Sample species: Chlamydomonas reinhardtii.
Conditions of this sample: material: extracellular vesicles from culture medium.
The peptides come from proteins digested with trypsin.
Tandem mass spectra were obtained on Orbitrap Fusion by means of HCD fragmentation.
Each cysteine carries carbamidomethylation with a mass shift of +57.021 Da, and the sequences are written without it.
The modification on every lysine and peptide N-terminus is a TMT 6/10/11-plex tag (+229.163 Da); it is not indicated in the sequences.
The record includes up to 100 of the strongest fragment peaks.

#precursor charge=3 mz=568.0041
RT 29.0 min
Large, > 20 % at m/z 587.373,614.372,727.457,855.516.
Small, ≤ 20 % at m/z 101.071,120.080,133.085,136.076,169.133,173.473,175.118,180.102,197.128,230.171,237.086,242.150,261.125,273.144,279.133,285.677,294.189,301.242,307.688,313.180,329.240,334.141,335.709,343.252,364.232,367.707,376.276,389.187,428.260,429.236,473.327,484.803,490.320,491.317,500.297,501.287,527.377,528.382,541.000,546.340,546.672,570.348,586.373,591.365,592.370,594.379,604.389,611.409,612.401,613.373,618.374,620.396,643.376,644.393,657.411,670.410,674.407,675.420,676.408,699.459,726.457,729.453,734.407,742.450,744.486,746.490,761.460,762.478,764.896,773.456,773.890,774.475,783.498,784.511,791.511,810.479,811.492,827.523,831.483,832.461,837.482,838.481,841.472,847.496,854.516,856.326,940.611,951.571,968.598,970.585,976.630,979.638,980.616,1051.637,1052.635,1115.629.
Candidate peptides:
1. VGDLLQIM[+15.9949]PNK (confident, 99%)
Elemental formula: C70[13C]8H134N16[15N]2O21S | Calculated mass: 1700.9901 Da | Explained intensity: 72% | Cleavages seen: 9 of 10 | Protein: Tr-type G domain-containing protein (CHLRE_06g284750v5, A0A2K3DPW5) | Position in protein: 403-413
Ion assignments:
- y3+, 587.373
- b6+, 855.516
- b4+, 614.372
- b5+, 727.457
- b3+, 501.287
- parent-CH4SO+++, 546.672
- y1+, 376.276
- y4+, 734.407
- whole tag, 230.171
- y2+, 490.320
- y4-CH4SO+, 670.410
- y3++, 294.189
- b7+, 968.598
- a6+, 827.523
- a4+, 586.373
- b6-NH3+, 838.481
- y4++, 367.707
- imm(Q), 101.071
- y5-CH4SO+, 783.498
- y5+, 847.496
- int. LQ, 242.150
- a5+, 699.459
- b7-NH3+, 951.571
- int. IM[+15.9949], 261.125
- y3-NH3+, 570.348
- y4-CH4SO++, 335.709
- int. QIM[+15.9949], 389.187
- b8-CH4SO+ iso1, 1052.635
- b8+, 1115.629
- b8-CH4SO+, 1051.637
- a1+, 301.242
- b1+, 329.240
- y3-NH3++, 285.677